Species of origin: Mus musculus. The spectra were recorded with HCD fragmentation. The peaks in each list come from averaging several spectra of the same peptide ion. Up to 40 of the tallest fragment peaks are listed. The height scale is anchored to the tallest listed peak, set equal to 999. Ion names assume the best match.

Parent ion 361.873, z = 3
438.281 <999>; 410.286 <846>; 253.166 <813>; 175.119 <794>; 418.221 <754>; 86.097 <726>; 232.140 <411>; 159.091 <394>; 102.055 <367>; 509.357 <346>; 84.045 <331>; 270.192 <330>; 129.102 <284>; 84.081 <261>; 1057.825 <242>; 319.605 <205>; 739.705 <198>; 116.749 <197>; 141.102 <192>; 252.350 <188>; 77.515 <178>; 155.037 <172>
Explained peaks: 175.119 = y(1); 232.140 = y(2); 418.221 = y(3); 270.192 = b(2); 438.281 = b(4); 253.166 = b(2)-17; 410.286 = a(4); 84.045 = imm. E-18; 86.097 = imm. L/I; 102.055 = imm. E; 159.091 = imm. W
Suggested sequence: LRPAVEWGR 99%
PTMs: none; Calculated monoisotopic mass: 1082.5985 Da; Bonds covered: 5 of 8; Taxon: Mus musculus; Residues the ladder does not order: L1-R2, P3-A4, V5-E6